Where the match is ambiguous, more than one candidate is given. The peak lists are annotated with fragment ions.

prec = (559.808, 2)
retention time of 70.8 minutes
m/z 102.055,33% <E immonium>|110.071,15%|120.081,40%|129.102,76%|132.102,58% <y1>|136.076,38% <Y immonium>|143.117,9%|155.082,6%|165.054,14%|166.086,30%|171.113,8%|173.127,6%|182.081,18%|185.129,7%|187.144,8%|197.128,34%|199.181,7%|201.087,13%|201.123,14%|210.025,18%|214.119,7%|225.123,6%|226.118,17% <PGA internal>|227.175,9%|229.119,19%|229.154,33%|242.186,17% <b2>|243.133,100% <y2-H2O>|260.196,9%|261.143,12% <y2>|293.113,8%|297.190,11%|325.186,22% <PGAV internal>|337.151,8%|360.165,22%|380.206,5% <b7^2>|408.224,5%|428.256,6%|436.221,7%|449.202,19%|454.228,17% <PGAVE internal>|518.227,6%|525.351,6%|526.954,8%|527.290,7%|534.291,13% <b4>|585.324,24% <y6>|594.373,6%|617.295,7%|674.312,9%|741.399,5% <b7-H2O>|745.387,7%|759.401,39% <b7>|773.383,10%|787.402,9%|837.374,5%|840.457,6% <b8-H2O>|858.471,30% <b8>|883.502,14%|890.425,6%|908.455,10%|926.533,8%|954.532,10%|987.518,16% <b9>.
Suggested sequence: LKYEPGAVEL
Certainty: confident, 99%
Modified residues: none; Formula: C52H83N11O16; Theoretical neutral mass: 1117.6019 Da; Share of listed intensity explained: 42%; Bond coverage: 5 of 9; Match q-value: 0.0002; Protein: Trimeric intracellular cation channel type A (TMEM38A, Q9H6F2); Location: 37-46; Organism: Homo sapiens; Precursor neutral mass: 1117.601 Da

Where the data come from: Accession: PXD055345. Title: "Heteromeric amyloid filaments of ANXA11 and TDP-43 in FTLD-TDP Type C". This one is from Homo sapiens. The sample: material: prefrontal cortex, sarkosyl-insoluble filament extract; clinical group: FTLD-TDP type C; extract: sarkosyl-insoluble, chymotrypsin digest; fraction: 2. Peptides were generated by digestion with chymotrypsin. Acquisition details: instrument Q Exactive Plus, fragmentation HCD.